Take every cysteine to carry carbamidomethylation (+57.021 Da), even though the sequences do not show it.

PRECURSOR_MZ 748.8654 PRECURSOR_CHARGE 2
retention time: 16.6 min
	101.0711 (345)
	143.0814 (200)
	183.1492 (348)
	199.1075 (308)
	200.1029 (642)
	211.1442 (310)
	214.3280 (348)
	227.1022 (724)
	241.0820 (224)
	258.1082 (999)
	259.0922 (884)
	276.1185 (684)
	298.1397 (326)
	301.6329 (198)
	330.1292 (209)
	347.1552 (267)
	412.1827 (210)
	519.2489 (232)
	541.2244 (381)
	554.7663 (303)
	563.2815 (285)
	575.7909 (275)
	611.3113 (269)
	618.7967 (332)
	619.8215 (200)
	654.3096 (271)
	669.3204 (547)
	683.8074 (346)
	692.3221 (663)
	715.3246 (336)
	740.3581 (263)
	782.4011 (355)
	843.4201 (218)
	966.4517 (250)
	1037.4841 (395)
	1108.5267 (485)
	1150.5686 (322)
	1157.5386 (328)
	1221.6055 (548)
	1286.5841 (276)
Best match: IPEGQEKPEAAAQE
Estimated probability: 0.99
PTMs: none
Formula: C63H101N17O25
Calculated monoisotopic mass: 1495.7155 Da
Precursor error: +0.5 ppm
Explained intensity: 78%
Bond coverage: 7 of 13
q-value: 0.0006
Observed mass: 1495.716 Da
Identified fragments:
ion	m/z
y2	276.1185
y3	347.1552
y7	715.3246
y8	843.4201
y11	1157.5386
y12	1286.5841
y13++	692.3221
b2	211.1442
b6	654.3096
b7	782.4011
b11	1150.5686
b11++	575.7909
b12	1221.6055
b12++	611.3113
y2-H2O	258.1082
y2-NH3	259.0922
y3-NH3	330.1292
y13-NH3++	683.8074
a2	183.1492
prec-NH3++	740.3581
int. AA	143.0814
int. PE-CO	199.1075
int. AQ	200.1029
int. PE	227.1022
int. PEA	298.1397
int. PEGQ	412.1827
int. PEGQE	541.2244
int. PEGQEK	669.3204
imm. Q	101.0711

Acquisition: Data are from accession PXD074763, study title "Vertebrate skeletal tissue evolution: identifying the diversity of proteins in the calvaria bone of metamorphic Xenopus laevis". The biological source of the sample is Xenopus laevis. Conditions of this sample: material: calvaria bone (frontoparietal); time: stage NF60 (metamorphic tadpole). Proteins were digested with trypsin. Measured on Q Exactive HF-X (HCD).